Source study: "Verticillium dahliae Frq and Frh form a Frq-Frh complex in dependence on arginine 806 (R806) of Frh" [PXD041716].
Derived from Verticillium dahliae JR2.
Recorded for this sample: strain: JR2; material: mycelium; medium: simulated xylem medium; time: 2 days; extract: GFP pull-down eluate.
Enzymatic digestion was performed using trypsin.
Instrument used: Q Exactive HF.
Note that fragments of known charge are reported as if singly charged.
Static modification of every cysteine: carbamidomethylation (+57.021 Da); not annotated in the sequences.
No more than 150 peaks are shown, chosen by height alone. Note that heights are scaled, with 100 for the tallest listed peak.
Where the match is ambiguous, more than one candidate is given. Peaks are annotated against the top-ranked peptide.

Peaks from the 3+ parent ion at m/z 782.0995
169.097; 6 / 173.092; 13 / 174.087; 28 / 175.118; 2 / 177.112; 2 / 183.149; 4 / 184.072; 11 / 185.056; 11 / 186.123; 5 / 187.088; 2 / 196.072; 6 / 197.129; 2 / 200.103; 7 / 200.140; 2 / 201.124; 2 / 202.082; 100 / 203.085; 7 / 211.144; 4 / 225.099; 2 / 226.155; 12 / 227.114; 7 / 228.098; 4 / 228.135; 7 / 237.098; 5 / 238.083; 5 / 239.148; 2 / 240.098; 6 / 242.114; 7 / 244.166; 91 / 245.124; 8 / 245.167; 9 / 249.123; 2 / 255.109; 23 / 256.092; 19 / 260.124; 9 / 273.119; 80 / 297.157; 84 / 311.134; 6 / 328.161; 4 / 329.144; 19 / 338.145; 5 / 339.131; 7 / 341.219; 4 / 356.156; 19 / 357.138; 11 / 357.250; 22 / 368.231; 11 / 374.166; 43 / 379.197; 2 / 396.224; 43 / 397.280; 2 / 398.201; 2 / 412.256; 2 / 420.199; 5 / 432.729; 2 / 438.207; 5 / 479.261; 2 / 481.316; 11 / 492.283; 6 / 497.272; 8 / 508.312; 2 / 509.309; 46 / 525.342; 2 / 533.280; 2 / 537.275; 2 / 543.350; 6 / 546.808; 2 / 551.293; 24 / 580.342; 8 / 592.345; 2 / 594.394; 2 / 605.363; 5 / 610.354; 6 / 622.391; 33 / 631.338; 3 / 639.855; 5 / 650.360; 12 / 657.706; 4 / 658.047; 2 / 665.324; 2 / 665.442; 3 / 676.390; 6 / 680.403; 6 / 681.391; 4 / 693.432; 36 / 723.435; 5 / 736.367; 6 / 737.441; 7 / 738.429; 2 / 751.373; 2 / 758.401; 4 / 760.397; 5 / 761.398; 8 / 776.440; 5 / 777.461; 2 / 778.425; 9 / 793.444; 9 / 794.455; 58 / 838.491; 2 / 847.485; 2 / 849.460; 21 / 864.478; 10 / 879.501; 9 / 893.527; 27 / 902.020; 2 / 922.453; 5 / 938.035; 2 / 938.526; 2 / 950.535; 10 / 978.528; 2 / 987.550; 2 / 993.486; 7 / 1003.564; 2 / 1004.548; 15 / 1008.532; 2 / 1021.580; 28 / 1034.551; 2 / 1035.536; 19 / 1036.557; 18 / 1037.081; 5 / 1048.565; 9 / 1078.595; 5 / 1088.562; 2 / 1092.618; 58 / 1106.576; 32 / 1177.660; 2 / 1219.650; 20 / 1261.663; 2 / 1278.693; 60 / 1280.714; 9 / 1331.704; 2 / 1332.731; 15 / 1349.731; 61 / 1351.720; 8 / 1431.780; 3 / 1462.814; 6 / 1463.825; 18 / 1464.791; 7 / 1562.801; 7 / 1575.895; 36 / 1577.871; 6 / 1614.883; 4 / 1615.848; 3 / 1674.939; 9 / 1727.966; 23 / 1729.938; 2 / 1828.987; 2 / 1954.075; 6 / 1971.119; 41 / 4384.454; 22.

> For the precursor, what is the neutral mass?
The m/z less the proton mass (1.00728), all multiplied by 3, is 2343.277 Da.

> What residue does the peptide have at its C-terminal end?
Lysine (K).

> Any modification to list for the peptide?
No reportable modification.

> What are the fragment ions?
244.17 is y2 +PK; 357.25 is y3 +I; 543.35 is y5 +SV; 680.40 is y6 +H; 794.46 is y8 +GG; 893.53 is y9 +V; 1021.58 is y10 +Q; 1092.62 is y11 +A; 546.81 is y11 2+; 1278.69 is y12 +W; 639.86 is y12 2+; 1349.73 is y13 +A; 1462.81 is y14 +L; 1575.90 is y15 +L; 902.02 is y17 2+ +QV; 1971.12 is y19 +PA; 202.08 is b2 +NS; 273.12 is b3 +A; 374.17 is b4 +T; 226.16 is y2-H2O; 525.34 is y5-H2O; 776.44 is y8-H2O; 1003.56 is y10-H2O; 1004.55 is y10-NH3; 1261.66 is y12-NH3; 631.34 is y12-NH3 2+; 1954.08 is y19-NH3; 184.07 is b2-H2O; 185.06 is b2-NH3; 255.11 is b3-H2O; 256.09 is b3-NH3; 356.16 is b4-H2O; 357.14 is b4-NH3; 751.37 is b8-H2O; 978.53 is b10-NH3; 174.09 is a2; 245.12 is a3; 169.10 is int(PA); 173.09 is int(AT); 183.15 is int(IP-CO); 200.10 is int(AQ); 200.14 is int(QV-CO); 211.14 is int(IP); 225.10 is int(HS); 228.14 is int(QV); 242.11 is int(SAT-H2O); 260.12 is int(SAT); 297.16 is int(PAQ); 341.22 is int(QVL); 396.22 is int(PAQV); 397.28 is int(VLLA); 398.20 is int(TPAQ); 412.26 is int(AQVL); 509.31 is int(PAQVL); 622.39 is int(PAQVLL); 203.09 is b2 M+1; 245.17 is y2 M+1

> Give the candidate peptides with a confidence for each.
NSATPAQVLLAWAQVGGHSVIPK (prob. 0.99)

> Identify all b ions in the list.
b2, b3 and b4.

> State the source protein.
NADP-dependent oxidoreductase domain-containing protein (VDGE_30692, A0A444RKT9), residues 244 to 266 (not unique: other genes encoding it, 1).

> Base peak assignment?
The peak at m/z 202.082 is b2: the first 2 residues (NS), charge 1+.

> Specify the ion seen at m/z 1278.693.
For m/z 1278.693, the assignment is y12: the last 12 residues (WAQVGGHSVIPK), charge 1+.